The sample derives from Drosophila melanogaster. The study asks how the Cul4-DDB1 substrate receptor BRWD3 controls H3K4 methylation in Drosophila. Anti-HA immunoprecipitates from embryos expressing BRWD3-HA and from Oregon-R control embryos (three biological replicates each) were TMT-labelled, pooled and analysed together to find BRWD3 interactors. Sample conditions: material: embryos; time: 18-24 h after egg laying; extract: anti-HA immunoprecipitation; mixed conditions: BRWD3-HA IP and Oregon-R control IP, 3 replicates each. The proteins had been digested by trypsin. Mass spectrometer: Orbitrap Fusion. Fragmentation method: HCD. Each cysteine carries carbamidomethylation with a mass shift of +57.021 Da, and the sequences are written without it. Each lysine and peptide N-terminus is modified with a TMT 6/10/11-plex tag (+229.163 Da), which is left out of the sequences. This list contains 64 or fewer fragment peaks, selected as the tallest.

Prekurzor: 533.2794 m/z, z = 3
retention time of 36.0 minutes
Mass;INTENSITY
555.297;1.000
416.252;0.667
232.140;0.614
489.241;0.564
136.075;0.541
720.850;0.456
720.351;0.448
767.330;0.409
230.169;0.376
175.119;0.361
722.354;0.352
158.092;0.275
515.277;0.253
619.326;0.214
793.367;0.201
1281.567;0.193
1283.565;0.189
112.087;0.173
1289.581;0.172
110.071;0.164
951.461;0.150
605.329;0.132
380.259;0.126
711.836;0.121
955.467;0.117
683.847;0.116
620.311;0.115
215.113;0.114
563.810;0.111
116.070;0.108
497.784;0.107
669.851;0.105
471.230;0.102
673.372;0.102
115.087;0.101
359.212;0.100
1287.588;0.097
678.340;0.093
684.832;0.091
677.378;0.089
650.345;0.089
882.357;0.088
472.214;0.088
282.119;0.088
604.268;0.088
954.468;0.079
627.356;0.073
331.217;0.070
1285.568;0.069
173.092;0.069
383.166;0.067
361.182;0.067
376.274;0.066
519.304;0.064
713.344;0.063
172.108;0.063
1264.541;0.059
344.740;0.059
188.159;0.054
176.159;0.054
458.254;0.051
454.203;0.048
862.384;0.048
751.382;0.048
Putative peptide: EKDYDQEGR
Posterior probability: 0.99
PTMs: only the fixed ones | Calculated monoisotopic mass: 1596.8149 Da | Mass error: +0.9 ppm | Matched intensity: 55% | Backbone bonds with an ion: 8 of 8 | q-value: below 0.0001 | Organism: Drosophila melanogaster | Measured neutral mass: 1596.816 Da | Order taken from the database: none
Peak identities: immonium R-NH3 at 112.09; immonium Y at 136.08; y1-NH3 at 158.09; y1 at 175.12; y2-NH3 at 215.11; whole tag at 230.17; y2 at 232.14; a1 at 331.22; b1 at 359.21; y3 at 361.18; b3^2+ at 416.25; y4-H2O at 471.23; y4-NH3 at 472.21; y4 at 489.24; b4^2+ at 497.78; b5^2+ at 555.30; y5 at 604.27; b6^2+ at 619.33; y8^2+ at 620.31; b7^2+ at 683.85; internal-KDYD at 751.38; y6 at 767.33; y7 at 882.36